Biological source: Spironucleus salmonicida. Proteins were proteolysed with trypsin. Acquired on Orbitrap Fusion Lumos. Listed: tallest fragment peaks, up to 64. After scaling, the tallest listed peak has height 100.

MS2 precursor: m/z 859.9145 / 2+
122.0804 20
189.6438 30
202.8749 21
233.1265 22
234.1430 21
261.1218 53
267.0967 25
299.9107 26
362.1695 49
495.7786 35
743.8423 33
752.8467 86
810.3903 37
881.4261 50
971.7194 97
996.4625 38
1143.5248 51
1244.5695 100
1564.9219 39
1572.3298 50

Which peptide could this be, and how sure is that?
1. ITPYTFDAVYDAQSK (0.99)

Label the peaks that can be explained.
int. PY-CO at 233.1265; y2 at 234.1430; int. PY at 261.1218; int. TPY at 362.1695; y13-H2O^2+ at 743.8423; y13^2+ at 752.8467; y7 at 810.3903; y8 at 881.4261; y9 at 996.4625; y10 at 1143.5248; y11 at 1244.5695

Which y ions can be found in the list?
y2, y7, y8, y9, y10, y11 and y13.

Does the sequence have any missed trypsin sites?
None were missed.

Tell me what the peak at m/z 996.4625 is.
m/z 996.4625 corresponds to y9, i.e. the last 9 residues (DAVYDAQSK), charge 1+.